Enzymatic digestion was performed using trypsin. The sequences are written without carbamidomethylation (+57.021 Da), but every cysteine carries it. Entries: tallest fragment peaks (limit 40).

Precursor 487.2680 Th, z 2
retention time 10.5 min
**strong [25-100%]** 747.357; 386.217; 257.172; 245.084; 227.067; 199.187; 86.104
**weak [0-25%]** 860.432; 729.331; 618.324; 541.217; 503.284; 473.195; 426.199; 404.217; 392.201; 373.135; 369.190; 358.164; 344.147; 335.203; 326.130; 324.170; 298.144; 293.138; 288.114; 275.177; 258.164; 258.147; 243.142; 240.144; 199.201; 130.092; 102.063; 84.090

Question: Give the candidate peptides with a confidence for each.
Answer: IIEDVEQK 99%

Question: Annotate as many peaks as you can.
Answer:
747.357: y(6)
358.164: int IED
860.432: y(7)
275.177: y(2)
503.284: y(4)
258.147: y(2)-NH3
618.324: y(5)
729.331: y(6)-H2O
344.147: int EDV
243.142: y(4)-H2O^2
404.217: y(3)

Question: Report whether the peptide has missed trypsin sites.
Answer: There are none.